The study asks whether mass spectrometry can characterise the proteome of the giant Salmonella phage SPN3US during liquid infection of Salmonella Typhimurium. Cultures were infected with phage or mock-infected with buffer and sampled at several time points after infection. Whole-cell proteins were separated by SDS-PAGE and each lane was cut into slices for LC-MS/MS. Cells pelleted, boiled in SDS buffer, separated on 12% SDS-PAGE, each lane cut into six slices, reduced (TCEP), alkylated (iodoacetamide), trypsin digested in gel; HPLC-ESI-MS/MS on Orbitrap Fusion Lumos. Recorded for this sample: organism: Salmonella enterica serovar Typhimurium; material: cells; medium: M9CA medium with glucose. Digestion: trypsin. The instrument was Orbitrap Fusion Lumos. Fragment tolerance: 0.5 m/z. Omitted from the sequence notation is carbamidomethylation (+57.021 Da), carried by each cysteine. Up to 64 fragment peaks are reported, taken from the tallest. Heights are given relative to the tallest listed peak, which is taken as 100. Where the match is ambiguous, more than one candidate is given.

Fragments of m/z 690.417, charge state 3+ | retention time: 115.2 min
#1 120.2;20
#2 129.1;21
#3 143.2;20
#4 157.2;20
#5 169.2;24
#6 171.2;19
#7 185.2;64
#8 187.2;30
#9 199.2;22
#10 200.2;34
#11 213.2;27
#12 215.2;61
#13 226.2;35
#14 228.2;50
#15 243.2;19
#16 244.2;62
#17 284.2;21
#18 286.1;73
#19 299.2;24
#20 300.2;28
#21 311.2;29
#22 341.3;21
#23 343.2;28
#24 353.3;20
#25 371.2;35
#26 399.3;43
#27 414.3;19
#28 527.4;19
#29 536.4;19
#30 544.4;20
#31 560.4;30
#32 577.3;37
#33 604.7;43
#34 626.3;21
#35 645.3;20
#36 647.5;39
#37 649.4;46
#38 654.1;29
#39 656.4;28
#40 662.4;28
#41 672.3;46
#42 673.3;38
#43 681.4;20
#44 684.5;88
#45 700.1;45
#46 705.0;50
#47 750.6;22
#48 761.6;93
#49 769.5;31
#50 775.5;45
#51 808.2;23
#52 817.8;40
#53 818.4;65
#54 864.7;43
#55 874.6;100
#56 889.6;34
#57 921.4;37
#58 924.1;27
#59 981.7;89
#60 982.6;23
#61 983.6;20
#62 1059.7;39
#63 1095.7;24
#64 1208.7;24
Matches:
- VLPVNPQLPQTLLEALVPK (99%)
Modified residues: none; Order not shown by the fragments: V1-L2, P3-L8, P9-L12, A15-L16, P18-K19
Fragment annotation: y1-H2O (129.1); a2 (185.2); b2 (213.2); y2-H2O (226.2); y2 (244.2); y3 (343.2); y5 (527.4); y11++ (604.7); y6 (656.4); precursor-H2O+++ (684.5); y7 (769.5); y11 (1208.7)